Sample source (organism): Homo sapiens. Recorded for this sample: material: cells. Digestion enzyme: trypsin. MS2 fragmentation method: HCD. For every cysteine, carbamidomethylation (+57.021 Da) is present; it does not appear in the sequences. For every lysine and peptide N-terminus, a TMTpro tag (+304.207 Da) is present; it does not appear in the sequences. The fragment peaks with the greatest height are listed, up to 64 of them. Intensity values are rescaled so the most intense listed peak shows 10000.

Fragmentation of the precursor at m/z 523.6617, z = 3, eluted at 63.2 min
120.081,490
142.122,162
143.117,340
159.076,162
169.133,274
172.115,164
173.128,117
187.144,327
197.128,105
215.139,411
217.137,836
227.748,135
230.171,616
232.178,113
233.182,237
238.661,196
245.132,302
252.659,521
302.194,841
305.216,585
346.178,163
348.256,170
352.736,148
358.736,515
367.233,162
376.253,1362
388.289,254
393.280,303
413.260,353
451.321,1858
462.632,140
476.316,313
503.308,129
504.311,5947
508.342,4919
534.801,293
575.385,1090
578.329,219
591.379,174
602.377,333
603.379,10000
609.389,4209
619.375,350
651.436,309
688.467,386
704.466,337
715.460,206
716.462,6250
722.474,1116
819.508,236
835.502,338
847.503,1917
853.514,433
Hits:
- AQVLMLTGK (99%)
Modifications: only the fixed ones; Molecular formula: C58[13C]14H127N13[15N]4O18S; Calculated monoisotopic mass: 1567.9617 Da; Explained intensity: 85%; Bonds covered: 8 of 8; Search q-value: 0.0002; Source protein: Tetratricopeptide repeat protein 5 (TTC5, Q8N0Z6)
Labelled peaks: b3 603.379, b4 716.462, b2 504.311, y2 508.342, y3 609.389, b5 847.503, y1 451.321, b1 376.253, y4 722.474, a3 575.385, LM-28 internal 217.137, whole tag 305.216, y5 853.514, LT internal 215.139, a4 688.467, y5-18 835.502, y4-18 704.466, LT-28 internal 187.144, a2 476.316, LM internal 245.132, a5 819.508, y3-18 591.379, a1 348.256, MLT internal 346.178, TG internal 159.076, y4-18(2+) 352.736, LT-18 internal 197.128